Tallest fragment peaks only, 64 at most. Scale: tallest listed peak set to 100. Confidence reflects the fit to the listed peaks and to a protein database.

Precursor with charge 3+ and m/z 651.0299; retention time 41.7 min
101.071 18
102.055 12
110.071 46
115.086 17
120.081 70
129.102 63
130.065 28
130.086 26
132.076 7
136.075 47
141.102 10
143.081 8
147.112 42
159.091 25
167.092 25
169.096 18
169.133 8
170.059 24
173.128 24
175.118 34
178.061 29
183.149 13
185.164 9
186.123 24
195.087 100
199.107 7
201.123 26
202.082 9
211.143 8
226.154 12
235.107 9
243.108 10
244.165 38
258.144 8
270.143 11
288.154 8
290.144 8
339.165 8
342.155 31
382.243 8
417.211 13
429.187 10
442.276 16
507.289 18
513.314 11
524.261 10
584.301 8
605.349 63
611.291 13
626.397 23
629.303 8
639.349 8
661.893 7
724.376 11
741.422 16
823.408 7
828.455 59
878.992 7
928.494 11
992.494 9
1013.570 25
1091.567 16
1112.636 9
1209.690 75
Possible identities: {"GHFSISIPVK(cam)SDIAPVAR": "90%"}
Modified residues: carbamidomethylation on K10
Elemental formula: C88H143N25O25
Error: -0.4 ppm
Source protein: Alpha-2-macroglobulin (A2M, P01023)
Position in protein: 522-539
Species: Homo sapiens
Stretches of unproven order: G1-H2, I5-S6, P15-A17
Assigned peaks: {"175.118": "y1", "442.276": "y4", "513.314": "y5", "626.397": "y6", "741.422": "y7", "828.455": "y8", "1013.570": "y9", "507.289": "y9++", "1112.636": "y10", "1209.690": "y11", "605.349": "y11++", "661.893": "y12++", "878.992": "y16++", "195.087": "b2", "342.155": "b3", "429.187": "b4", "629.303": "b6", "524.261": "b5-H2O", "611.291": "b6-H2O", "724.376": "b7-H2O", "167.092": "a2", "141.102": "AP-CO internal", "169.096": "AP internal", "173.128": "SI-CO internal", "183.149": "IP-CO internal", "201.123": "SI internal", "211.143": "IP internal", "235.107": "FS internal", "270.143": "SIS-H2O internal", "288.154": "SIS internal", "382.243": "PVK(cam) internal", "584.301": "PVK(cam)SD internal", "110.071": "imm H", "120.081": "imm F"}

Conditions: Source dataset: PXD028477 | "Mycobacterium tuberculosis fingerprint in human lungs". Species in the dataset: Homo sapiens and Mycobacterium tuberculosis H37Rv. The sample: material: exhaled breath condensate; extract: total protein, trypsin digest. Proteins were digested with trypsin. The instrument used was Q Exactive HF-X.